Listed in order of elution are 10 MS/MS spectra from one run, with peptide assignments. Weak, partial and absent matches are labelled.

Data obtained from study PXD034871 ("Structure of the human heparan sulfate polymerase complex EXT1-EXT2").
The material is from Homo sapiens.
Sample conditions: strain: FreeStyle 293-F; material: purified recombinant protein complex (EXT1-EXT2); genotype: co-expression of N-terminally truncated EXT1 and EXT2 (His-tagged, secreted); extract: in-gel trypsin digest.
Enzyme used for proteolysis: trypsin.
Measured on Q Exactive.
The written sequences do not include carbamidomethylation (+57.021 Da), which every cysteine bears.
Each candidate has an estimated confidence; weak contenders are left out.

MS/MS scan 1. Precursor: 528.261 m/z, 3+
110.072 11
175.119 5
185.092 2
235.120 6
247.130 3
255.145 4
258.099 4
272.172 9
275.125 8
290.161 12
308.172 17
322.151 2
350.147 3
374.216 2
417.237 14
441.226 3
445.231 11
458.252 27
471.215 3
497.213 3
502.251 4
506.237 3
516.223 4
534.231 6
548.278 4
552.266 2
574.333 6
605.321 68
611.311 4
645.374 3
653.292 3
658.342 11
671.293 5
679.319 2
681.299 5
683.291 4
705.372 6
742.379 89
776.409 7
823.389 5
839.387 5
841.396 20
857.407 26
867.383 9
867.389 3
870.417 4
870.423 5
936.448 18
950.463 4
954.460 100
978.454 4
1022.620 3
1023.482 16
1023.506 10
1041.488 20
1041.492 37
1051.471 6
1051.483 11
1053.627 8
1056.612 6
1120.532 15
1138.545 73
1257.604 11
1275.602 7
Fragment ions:
- y1 +R, 175.12
- y2 +P, 272.17
- y3 +W, 458.25
- y4 +F, 605.32
- y5 +H, 742.38
- y6 +D, 857.41
- y7 +P, 954.46
- y8 +S, 1041.49
- y9 +P, 1138.55
- y10 +H, 1275.60
- b3 +GLH, 308.17
- b4 +H, 445.23
- b8, 841.40
- b9 +H, 978.45
- y2-17, 255.15
- y3-17, 441.23
- y7-18, 936.45
- y8-18, 1023.48
- y9-18, 1120.53
- y10-18, 1257.60
- b3-18, 290.16
- b6-18, 611.31
- b8-18, 823.39
- a4, 417.24
- a9, 950.46
- internal PS, 185.09
- internal HP, 235.12
- internal HH-28, 247.13
- internal HH, 275.13
- internal HPS, 322.15
- internal PDH, 350.15
- internal HFW, 471.22
- internal PDHF, 497.21
- internal PSPDH, 534.23
- internal PSPDHF, 681.30
- internal PDHFW, 683.29
- imm. H, 110.07
Best candidate: GLHHPSPDHFWPR [very strong, 99%]
Molecular formula: C74H99N23O17
Theoretical neutral mass: 1581.7589 Da
Share of listed intensity explained: 81%

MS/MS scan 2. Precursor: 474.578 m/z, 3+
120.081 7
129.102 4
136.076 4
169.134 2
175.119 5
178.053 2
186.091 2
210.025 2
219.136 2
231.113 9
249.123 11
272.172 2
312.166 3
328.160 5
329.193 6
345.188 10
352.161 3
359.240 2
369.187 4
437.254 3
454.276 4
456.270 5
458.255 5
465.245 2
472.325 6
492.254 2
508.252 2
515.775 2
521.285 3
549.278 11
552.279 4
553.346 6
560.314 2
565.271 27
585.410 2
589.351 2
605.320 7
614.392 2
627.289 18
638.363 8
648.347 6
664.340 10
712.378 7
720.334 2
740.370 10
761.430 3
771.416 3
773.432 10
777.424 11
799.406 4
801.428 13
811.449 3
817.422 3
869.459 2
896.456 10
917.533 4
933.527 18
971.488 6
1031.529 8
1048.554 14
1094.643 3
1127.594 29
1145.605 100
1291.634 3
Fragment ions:
- y1 +R, 175.12
- y3 +P[+15.9949]G, 345.19
- y4 +Y, 508.25
- y5 +G, 565.27
- y6 +V, 664.34
- y7 +L, 777.42
- y8 +R, 933.53
- y9 +D, 1048.55
- y10 +P, 1145.61
- y3-17, 328.16
- y9-17, 1031.53
- y9-18(2+), 515.78
- y10-18, 1127.59
- b5-18, 627.29
- b6-18, 740.37
- b8-18, 896.46
- a2, 249.12
- internal PDR, 369.19
- internal PDRLVG, 638.36
- imm. F, 120.08
- imm. Y, 136.08
Best candidate: EFPDRLVGYP[+15.9949]GR [moderate, 70%]

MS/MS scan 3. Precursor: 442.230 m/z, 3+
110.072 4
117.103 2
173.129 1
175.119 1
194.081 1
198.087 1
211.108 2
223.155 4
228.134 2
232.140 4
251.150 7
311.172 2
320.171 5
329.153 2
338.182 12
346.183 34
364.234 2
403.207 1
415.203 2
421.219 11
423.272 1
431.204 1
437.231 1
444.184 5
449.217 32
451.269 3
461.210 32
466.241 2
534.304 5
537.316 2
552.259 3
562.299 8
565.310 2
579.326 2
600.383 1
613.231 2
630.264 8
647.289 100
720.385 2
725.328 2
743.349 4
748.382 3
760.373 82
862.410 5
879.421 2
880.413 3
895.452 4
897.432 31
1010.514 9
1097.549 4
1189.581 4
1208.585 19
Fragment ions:
- y1 +R, 175.12
- y2 +G, 232.14
- y3 +N, 346.18
- y4 +N[+0.9840], 461.21
- y5 +W, 647.29
- y6 +L, 760.37
- y7 +H, 897.43
- y7(2+), 449.22
- y8 +L, 1010.51
- y9 +S, 1097.55
- b2 +VQ, 228.13
- b5 +SLH, 565.31
- y3-17, 329.15
- y4-17, 444.18
- y5-17, 630.26
- y6-17, 743.35
- y7-17, 880.41
- y10-17, 1208.59
- b2-17, 211.11
- a5, 537.32
- internal LH-28, 223.16
- internal LH, 251.15
- internal SLH-18, 320.17
- internal SLH, 338.18
- internal LHL, 364.23
- internal HLW, 437.23
- internal SLHL, 451.27
- internal QSLH, 466.24
- internal HLWN[+0.9840], 552.26
- imm. H, 110.07
Best candidate: VQSLHLWN[+0.9840]NGR [very strong, 98%]
Molecular formula: C58H89N19O17
Theoretical neutral mass: 1323.6684 Da
Share of listed intensity explained: 87%

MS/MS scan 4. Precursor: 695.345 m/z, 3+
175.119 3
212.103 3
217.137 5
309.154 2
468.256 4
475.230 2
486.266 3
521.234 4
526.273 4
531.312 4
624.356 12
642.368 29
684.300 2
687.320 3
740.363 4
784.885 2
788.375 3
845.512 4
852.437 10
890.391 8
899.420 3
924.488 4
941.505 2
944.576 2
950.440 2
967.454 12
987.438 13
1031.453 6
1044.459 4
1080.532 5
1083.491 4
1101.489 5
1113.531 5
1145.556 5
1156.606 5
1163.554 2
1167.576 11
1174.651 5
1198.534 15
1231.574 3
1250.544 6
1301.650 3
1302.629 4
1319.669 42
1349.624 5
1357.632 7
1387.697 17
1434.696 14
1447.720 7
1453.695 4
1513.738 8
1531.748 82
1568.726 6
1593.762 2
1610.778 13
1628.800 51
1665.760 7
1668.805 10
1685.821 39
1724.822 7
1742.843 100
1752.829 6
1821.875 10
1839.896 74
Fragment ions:
- y1 +R, 175.12
- y5, 642.37
- y10, 1156.61
- y11 +Y, 1319.67
- y12 +D, 1434.70
- y13 +P, 1531.75
- y14 +P, 1628.80
- y15 +G, 1685.82
- y16 +G, 1742.84
- y17 +P, 1839.90
- y4-17, 526.27
- y5-18, 624.36
- y6-17, 740.36
- y8-17, 924.49
- y11-18, 1301.65
- y13-18, 1513.74
- y14-18, 1610.78
- y15-17, 1668.81
- y16-18, 1724.82
- y17-18, 1821.88
- a2, 217.14
- internal PGG, 212.10
- internal PGGP, 309.15
- internal DVPR, 468.26
- internal PGGPPD, 521.23
Best candidate: MLPGGPPDYNTALDVPRDR [very strong, 99%]
Molecular formula: C90H142N26O29S
Theoretical neutral mass: 2083.0157 Da
Share of listed intensity explained: 71%

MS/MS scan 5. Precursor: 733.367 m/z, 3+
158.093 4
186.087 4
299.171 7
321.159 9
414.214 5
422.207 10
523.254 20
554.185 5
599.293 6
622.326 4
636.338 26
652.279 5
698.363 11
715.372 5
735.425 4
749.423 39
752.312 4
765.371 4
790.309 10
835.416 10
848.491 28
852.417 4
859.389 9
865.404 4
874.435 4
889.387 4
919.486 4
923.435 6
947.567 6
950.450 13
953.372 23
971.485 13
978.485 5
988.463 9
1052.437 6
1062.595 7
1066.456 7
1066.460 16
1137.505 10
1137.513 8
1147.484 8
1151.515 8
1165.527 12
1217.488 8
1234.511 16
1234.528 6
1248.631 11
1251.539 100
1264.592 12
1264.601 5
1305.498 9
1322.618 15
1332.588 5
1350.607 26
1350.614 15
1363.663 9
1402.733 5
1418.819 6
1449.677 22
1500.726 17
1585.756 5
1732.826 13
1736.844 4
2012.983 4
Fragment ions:
- y7, 859.39
- y14, 1585.76
- y15 +F, 1732.83
- b15(2+), 835.42
- y1-17, 158.09
- y17-17(2+), 988.46
Best candidate: GFFLFVEGGRIDHGHHESR via the M+1 peak [weak, 60%]

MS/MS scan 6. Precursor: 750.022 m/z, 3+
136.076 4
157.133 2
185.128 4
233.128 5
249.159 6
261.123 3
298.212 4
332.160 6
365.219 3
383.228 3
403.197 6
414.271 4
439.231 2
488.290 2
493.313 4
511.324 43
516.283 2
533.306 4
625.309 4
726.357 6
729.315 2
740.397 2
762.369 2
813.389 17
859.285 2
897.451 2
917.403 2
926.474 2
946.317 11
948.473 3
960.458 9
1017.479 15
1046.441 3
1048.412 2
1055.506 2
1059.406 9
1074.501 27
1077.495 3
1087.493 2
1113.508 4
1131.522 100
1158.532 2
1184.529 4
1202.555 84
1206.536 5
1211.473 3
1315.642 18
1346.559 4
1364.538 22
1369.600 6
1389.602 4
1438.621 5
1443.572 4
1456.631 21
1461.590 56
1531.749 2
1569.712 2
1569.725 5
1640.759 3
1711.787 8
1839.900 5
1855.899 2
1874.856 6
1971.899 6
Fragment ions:
- y4, 414.27
- y5 +P, 511.32
- y7 +ND, 740.40
- y8 +W, 926.47
- y9 +E[+21.9819], 1077.50
- y10 +E, 1206.54
- y11 +Y, 1369.60
- y12 +S, 1456.63
- y13 +I, 1569.73
- y14 +A, 1640.76
- y15 +A, 1711.79
- y16 +Y, 1874.86
- y17 +P, 1971.90
- y12-18, 1438.62
- a2, 249.16
- internal PYA, 332.16
- internal PPAV, 365.22
- internal PYAA, 403.20
- internal PYAAI, 516.28
- imm. Y, 136.08
Best candidate: IYPYAAISYEEWNDPPAVK and a sodium ion in place of a proton (+21.982 Da), position not fixed by the fragments [strong, 90%]

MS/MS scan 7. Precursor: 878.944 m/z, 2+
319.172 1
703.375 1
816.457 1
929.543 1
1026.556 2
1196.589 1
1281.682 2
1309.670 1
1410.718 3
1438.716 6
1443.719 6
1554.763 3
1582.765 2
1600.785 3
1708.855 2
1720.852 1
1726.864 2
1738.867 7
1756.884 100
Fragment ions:
- y3 +GSR, 319.17
- y7, 703.38
- y8 +L, 816.46
- y9 +I, 929.54
- b11, 1196.59
- b12 +I, 1309.67
- b13 +E, 1438.72
- b15 +GS, 1582.77
- y10-17, 1026.56
- y14-18, 1554.76
- a12, 1281.68
- a13, 1410.72
- precursor, 1756.88
Best candidate: IAESYQNILAAIEGSR and a sodium ion in place of a proton (+21.982 Da), position not fixed by the fragments [weak, 40%]

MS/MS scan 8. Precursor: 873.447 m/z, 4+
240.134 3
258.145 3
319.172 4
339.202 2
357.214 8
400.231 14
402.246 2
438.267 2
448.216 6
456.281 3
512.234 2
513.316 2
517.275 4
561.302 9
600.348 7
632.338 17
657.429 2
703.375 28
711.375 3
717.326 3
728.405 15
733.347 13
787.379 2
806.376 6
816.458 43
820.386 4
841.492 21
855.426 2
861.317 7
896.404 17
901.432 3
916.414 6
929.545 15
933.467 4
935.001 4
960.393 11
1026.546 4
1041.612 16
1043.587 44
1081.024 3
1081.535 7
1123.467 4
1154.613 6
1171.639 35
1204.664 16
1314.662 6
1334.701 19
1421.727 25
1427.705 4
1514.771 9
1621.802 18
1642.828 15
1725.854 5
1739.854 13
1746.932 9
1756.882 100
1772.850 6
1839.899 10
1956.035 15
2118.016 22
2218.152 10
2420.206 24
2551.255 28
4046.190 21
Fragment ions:
- y10, 1314.66
- y12 +SI, 1514.77
- y13 +Q, 1642.83
- y15(2+) +IL, 935.00
- y16 +S, 1956.04
- y18 +VY, 2218.15
- y20 +SD, 2420.21
- y21 +M, 2551.26
- b3 +ASV, 258.15
- b4 +V, 357.21
- b5 +V, 456.28
- b15, 1621.80
- y6-18, 787.38
- y7-17, 916.41
- b3-18, 240.13
- b4-18, 339.20
- b5-18, 438.27
- b24-17(2+), 1334.70
Best candidate: ASVVVPEEKMSDVYSILQSIPQRQIEEMQR via the M+1 peak [strong, 90%]
Molecular formula: C150H249N41O50S2
Theoretical neutral mass: 3488.7643 Da
Share of listed intensity explained: 23%

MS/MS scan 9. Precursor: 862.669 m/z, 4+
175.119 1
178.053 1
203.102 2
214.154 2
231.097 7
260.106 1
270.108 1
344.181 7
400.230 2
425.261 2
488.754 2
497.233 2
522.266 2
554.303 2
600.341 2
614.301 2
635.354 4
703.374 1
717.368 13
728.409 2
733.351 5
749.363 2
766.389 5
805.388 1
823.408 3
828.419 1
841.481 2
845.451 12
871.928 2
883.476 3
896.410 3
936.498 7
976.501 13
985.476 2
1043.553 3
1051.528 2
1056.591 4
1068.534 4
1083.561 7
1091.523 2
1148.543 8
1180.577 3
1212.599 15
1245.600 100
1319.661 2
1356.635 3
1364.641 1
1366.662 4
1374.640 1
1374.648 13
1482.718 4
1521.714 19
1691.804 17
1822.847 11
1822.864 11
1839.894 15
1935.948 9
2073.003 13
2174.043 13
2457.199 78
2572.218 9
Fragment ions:
- y1 +R, 175.12
- y3 +IH, 425.26
- y4 +E, 554.30
- y5 +Y, 717.37
- y6 +K, 845.45
- y7 +M, 976.50
- y7(2+), 488.75
- y8 +D, 1091.52
- y9 +G, 1148.54
- y10 +P, 1245.60
- y11 +E, 1374.65
- y12 +F, 1521.71
- y14 +GL, 1691.80
- y15 +M, 1822.86
- y16 +L, 1935.95
- y17 +H, 2073.00
- y18 +T, 2174.04
- y20(2+) +SV, 1180.58
- y21 +P, 2457.20
- y22 +D, 2572.22
- b2 +TE, 231.10
- b3 +L, 344.18
- y10-18(2+), 614.30
- b13-17, 1356.64
- a2, 203.10
- internal MQ, 260.11
- internal PGD, 270.11
- internal PSVTH, 522.27
- internal PSVTHL, 635.35
Best candidate: TELMQASLDPSVTHLMGLFEPGDMKYEIHR via the M+2 peak [moderate, 80%]; else TELMQ[+0.9840]ASLDPSVTHLMGLFEPGDMKYEIHR via the M+1 peak [very weak, 15%]
The 1 Da shift has two readings: isotope or deamidation.

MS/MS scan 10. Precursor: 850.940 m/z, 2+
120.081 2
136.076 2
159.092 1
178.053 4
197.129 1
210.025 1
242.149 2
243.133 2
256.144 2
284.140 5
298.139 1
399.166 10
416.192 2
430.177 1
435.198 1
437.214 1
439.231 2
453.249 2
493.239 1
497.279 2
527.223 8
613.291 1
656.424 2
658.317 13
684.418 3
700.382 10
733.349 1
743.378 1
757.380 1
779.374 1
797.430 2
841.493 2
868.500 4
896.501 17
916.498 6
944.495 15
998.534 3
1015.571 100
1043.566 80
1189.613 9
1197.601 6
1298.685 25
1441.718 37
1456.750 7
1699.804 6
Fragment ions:
- y5, 658.32
- y6 +V, 757.38
- y12, 1456.75
- b6, 700.38
- b7 +P, 797.43
- b8 +F, 944.50
- b9 +V, 1043.57
- b12 +PWD, 1441.72
- y2-18, 242.15
- y2-17, 243.13
- a8, 916.50
- a9, 1015.57
- internal VP, 197.13
- internal PW-28, 256.14
- internal PW, 284.14
- internal PWD, 399.17
- internal PWDQ, 527.22
- imm. F, 120.08
- imm. W, 159.09
Best candidate: FPDALRPFVPWDQL [strong, 90%]
Molecular formula: C83H117N19O20
Theoretical neutral mass: 1699.8722 Da
Share of listed intensity explained: 75%